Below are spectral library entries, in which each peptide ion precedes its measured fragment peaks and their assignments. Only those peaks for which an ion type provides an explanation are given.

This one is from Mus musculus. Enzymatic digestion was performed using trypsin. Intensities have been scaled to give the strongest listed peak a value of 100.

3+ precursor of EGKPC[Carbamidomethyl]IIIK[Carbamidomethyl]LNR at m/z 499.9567
102.055	19	a1
175.119	58	y1
186.124	45	internal-GK
230.096	16	internal-PC[Carbamidomethyl]-CO
258.090	42	internal-PC[Carbamidomethyl]
289.162	14	y2
294.184	17	y4++
350.728	17	y5++
371.175	31	internal-PC[Carbamidomethyl]I
402.245	57	y3
484.257	19	internal-PC[Carbamidomethyl]II
493.954	58	precursor-H2O+++
543.824	18	y8++
554.238	29	b5-H2O
587.362	86	y4
592.352	79	y9++
667.322	47	b6-H2O
685.330	23	b6
700.446	100	y5
780.408	23	b7-H2O
813.529	52	y6
926.613	28	y7
1086.642	16	y8
Match confidence: 0.90

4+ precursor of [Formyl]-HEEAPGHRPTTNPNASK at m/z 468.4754
110.071	67	Imm-H
129.102	100	y1-H2O
130.086	45	y1-NH3
147.113	61	y1
166.061	50	b1
226.118	57	internal-APG
234.145	49	y2
258.642	66	y5++
267.108	21	a2
295.103	33	b2
305.182	27	y3
330.128	30	internal-EEA
419.223	27	y4
424.145	69	b3
495.182	71	b4
516.276	73	y5
678.311	33	b12++
Match confidence: 0.85